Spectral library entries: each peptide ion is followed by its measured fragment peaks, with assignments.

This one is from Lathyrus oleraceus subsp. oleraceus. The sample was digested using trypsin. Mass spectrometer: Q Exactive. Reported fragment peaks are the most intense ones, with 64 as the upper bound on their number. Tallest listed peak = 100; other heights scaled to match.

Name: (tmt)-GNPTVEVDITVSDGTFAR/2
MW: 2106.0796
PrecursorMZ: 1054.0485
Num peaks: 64
112.087 3 R-NH3 immonium
120.081 9 F immonium
157.108 3 y1-H2O
158.092 7 y1-NH3
173.129 3 internal TV-CO
175.119 22 y1
181.097 4 internal PT-H2O
186.153 4
188.160 3
199.108 4 internal PT
201.123 6 internal TV
229.129 11 y2-NH3
230.170 35 whole tag
253.248 63
255.254 50
257.261 40
259.197 10 a1
259.268 22
280.166 3
287.192 28 b1
288.135 5 internal GTF-H2O
291.166 3
306.145 3 internal GTF
312.156 4 internal TVE-H2O
330.166 4 internal TVE
344.145 4 internal EVD
356.213 11
373.240 35 a2
376.198 7 y3-NH3
401.235 50 b2
411.224 4
414.226 3
423.198 3
427.219 6 internal PTVE
498.289 7 b3
507.268 6
533.283 4 y5-H2O
534.268 3 y5-NH3
551.294 100 y5
555.310 6
571.340 11 a4
581.324 7 b4-H2O
599.336 27 b4
666.322 3 y6
670.410 13 a5
680.394 8 b5-H2O
698.404 18 b5
753.354 4 y7
759.408 3
799.453 5 a6
827.447 25 b6
852.425 4 y8
926.520 3 b7
953.469 8 y9
1041.542 30 b8
1045.543 3 precursor-NH3 2+
1066.552 26 y10
1181.583 8 y11
1237.665 3 b10-H2O
1280.651 9 y12
1409.693 9 y13
1706.862 8 y16
1951.945 4
2107.083 21 precursor
ID confidence: 99%

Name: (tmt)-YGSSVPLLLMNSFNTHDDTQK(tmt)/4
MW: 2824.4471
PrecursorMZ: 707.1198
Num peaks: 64
110.072 12 H immonium
120.081 7 F immonium
169.134 7
183.149 24 internal PL-CO
199.181 6 internal LL-CO
202.082 5 internal NS
207.113 3
211.144 25 internal PL
217.137 5
227.175 5 internal LL
230.170 29 whole tag
239.114 3 internal TH
246.091 5 internal MN
253.093 4 internal HD
253.248 41
255.251 29
257.260 16
259.267 12
315.112 3 internal MNS-H2O
324.228 11 internal PLL
333.123 3 internal MNS
343.254 3
349.150 4 internal NSF
376.276 28 y1
393.233 6 b1
450.255 5 b2
456.338 3
489.360 7
504.334 9 y2
509.293 3 a3
537.287 15 b3
557.386 5
588.301 3
594.304 5
596.324 18 a4
602.444 3
605.382 23 y3
606.309 23 b4-H2O
624.319 64 b4
677.382 4
694.444 5
695.392 32 a5
705.377 16 b5-H2O
720.409 20 y4
723.387 100 b5
759.855 3 y11-NH3 2+
820.440 19 b6
835.435 34 y5
905.530 13 a7
933.524 45 b7
954.481 4 y6-H2O
972.494 35 y6
1018.614 4 a8
1046.611 9 b8
1073.542 8 y7
1170.555 4 y8-NH3
1187.585 7 y8
1334.657 6 y9
1421.695 5 y10
1501.687 3
1517.699 3
1535.730 6 y11
1649.742 4 y12-NH3
1779.851 3 y13
ID confidence: 99%

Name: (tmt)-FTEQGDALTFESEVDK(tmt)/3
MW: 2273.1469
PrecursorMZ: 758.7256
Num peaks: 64
120.081 35 F immonium
173.150 3
175.119 2
183.113 2
186.153 2
189.087 3 internal ES-CO
197.129 4 internal LT-H2O
199.071 4 internal ES-H2O
215.139 4 internal LT
217.082 6 internal ES
221.128 18 internal TF-CO
230.170 35 whole tag
249.123 12 internal TF
253.248 45
255.253 38
257.260 24
259.268 16
268.166 3
277.118 7 internal FE
284.087 2
301.114 4 internal QGD
328.114 2
346.141 2
349.243 4 a1
376.276 54 y1
377.239 13 b1
450.292 3 a2
460.277 5 b2-H2O
473.293 2 y2-H2O
478.287 12 b2
489.743 3
491.303 42 y2
579.335 4 a3
590.371 31 y3
607.329 34 b3
623.347 4
624.357 6
701.404 2 y4-H2O
707.391 3 a4
717.378 4 b4-H2O
719.415 11 y4
735.389 25 b4
788.437 2 y5-H2O
792.409 13 b5
806.445 25 y5
809.438 3
835.451 2
854.388 3
872.402 2
889.423 5 b6-H2O
890.411 5 b6-NH3
907.436 100 b6
917.482 4 y6-H2O
935.487 9 y6
950.477 6 a7
961.456 2
978.474 54 b7
1063.565 4 a8
1082.555 2 y7
1091.556 11 b8
1174.594 21 b9-H2O
1184.617 2
1192.604 6 b9
1293.668 4
ID confidence: 90%
Other contenders: (tmt)-FTEQGDAITFESEVDK(tmt) (confidence 10%)

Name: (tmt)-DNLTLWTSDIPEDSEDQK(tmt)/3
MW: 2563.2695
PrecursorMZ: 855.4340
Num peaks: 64
110.072 4
120.081 12
136.076 6
159.092 66 W immonium
171.076 6
173.150 5
175.119 8
186.153 4
187.087 5
199.108 23 internal PE-CO
201.123 6
217.082 5 internal SE
227.103 13 internal PE
230.170 49 whole tag
247.196 4
253.097 4
253.247 66
255.253 65
259.268 34
263.154 6
271.108 5
283.141 5
286.103 7 internal TSD-H2O
304.114 6 internal TSD
313.243 4
328.184 12
342.129 20 internal PED
345.197 16 b1
376.275 36 y1
429.162 5 internal PEDS
431.244 5 a2
459.240 24 b2
486.771 6
487.308 16 y2-NH3
504.335 52 y2
544.330 22 a3
572.324 34 b3
573.688 4
619.362 25 y3
629.344 17
645.377 10 a4
655.362 38 b4-H2O
673.231 6 internal PEDSED
673.372 81 b4
694.388 4
742.427 9
748.404 17 y4
758.463 13 a5
759.549 4
768.444 30 b5-H2O
786.456 100 b5
790.339 4
835.432 23 y5
944.535 16 a6
950.461 14 y6
972.534 11 b6
1023.809 5
1079.497 5 y7
1106.545 5
1121.620 6
1176.563 52 y8
1275.643 28 b9
1415.287 6
1735.104 6
ID confidence: 99%

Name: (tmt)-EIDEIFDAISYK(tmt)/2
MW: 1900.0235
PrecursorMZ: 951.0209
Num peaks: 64
110.071 1
120.081 5 F immonium
136.076 2 Y immonium
173.150 4
186.153 4
188.160 3
201.123 1 internal IS
215.139 1
221.160 1
229.118 2 internal ID
229.167 2
230.170 47 whole tag
245.076 2 internal DE
248.180 2
253.247 100
254.150 1
255.251 71
257.262 39
259.268 24
263.102 2 internal FD
313.243 2
331.217 19 a1
334.140 2 internal FDA
351.311 1
358.161 5 internal IDE
358.209 1
359.212 34 b1
376.186 2 internal IFD
376.275 19 y1
443.307 1
444.301 5 a2
471.253 2
472.297 10 b2
489.324 2
515.339 2
539.339 13 y2
586.321 1
587.324 47 b3
608.360 1 y3-H2O
626.371 22 y3
688.371 11 a4
716.366 39 b4
739.454 5 y4
801.455 7 a5
810.492 14 y5
828.456 1
829.450 15 b5
925.517 5 y6
976.521 5 b6
1072.585 4 y7
1090.542 2
1091.545 32 b7
1091.664 1
1162.585 14 b8
1176.791 1
1185.668 1 y8
1247.673 1 a9
1275.671 2 b9
1315.725 1
1344.688 1 b10-H2O
1429.741 1 y10
1694.473 1
1745.907 4
1901.029 8 precursor
ID confidence: 99%

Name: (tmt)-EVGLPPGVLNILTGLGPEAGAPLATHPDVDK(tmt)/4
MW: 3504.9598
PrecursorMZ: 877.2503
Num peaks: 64
110.071 5 H immonium
155.081 5 internal PG
183.149 3 internal LP-CO
199.108 4 internal PE-CO
200.139 4 internal LN-CO
211.144 3 internal LP
226.155 2
227.102 8 internal PE
228.134 9 internal LN
230.170 13 whole tag
252.134 11 internal PPG
253.247 17
254.150 4 internal PGV
255.254 14
257.261 9
259.267 5
282.181 3 internal APL
284.124 4 internal GPE
298.140 6 internal PEA
323.207 13
341.218 2 internal LNI
351.202 11 internal PPGV
355.161 3 internal GPEA
359.212 5 b1
365.218 4 internal GLPP
376.275 22 y1
383.229 3 internal PLAT
398.202 3
458.281 5 b2
464.286 6 internal PPGVL
481.277 4 internal PGVLN
491.302 4 y2
492.292 4
515.303 24 b3
520.287 4 internal PLATH
561.304 3
578.330 21 internal PPGVLN
590.371 13 y3
600.392 17 a4
627.382 2
628.386 100 b4
663.422 2
691.415 7
705.396 5 y4
725.445 13 b5
802.450 59 y5
879.513 27 b7
921.500 5 y6-H2O
939.512 12 y6
950.584 6 a8
978.583 43 b8
1040.557 9 y7
1091.663 10 b9
1111.595 5 y8
1205.711 9 b10
1303.721 2 y10-H2O
1318.798 25 b11
1321.732 35 y10
1392.766 3 y11
1449.793 2 y12
1520.823 7 y13
1666.947 3
1746.925 7 y15
1803.950 6 y16
ID confidence: 99%